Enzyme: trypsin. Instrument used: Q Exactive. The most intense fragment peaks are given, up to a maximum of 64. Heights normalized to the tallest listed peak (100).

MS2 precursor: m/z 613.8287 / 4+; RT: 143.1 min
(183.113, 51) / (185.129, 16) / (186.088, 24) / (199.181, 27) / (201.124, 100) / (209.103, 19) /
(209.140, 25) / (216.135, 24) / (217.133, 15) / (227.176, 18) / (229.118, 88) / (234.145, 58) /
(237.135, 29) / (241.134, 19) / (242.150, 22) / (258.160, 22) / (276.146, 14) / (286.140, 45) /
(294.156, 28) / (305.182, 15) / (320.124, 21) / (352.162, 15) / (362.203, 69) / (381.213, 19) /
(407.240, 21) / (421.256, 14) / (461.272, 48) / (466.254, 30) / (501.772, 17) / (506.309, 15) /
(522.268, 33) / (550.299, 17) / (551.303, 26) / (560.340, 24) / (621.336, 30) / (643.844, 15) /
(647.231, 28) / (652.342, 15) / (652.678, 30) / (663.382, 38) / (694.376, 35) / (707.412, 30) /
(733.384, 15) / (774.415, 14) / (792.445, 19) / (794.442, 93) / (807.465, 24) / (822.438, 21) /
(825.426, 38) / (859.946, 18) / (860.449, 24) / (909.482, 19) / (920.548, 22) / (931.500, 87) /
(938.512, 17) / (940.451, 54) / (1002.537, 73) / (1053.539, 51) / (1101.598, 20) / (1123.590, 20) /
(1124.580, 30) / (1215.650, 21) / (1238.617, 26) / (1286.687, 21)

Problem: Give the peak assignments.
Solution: 185.129 internal IA, 186.088 internal AN, 201.124 a2, 209.103 internal AH, 209.140 internal VH-CO, 216.135 y2-H2O, 229.118 b2, 234.145 y2, 237.135 internal VH, 286.140 internal DLG, 294.156 internal GVH, 305.182 y3, 320.124 internal DGF, 352.162 internal HVD, 362.203 y4, 381.213 b4-H2O, 407.240 internal LGVH, 461.272 y5, 466.254 y9²⁺, 501.772 y10²⁺, 551.303 y11²⁺, 560.340 y6, 643.844 y13²⁺, 652.342 y19³⁺, 652.678 y19³⁺ 13C, 707.412 y7, 794.442 y8, 859.946 y17²⁺, 860.449 y17²⁺ 13C, 909.482 y18²⁺, 931.500 y9, 1002.537 y10, 1053.539 b10, 1101.598 y11, 1215.650 y12, 1286.687 y13

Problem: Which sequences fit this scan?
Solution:
1) IDLGVHVDGFIANVAHSFVVGASK 99%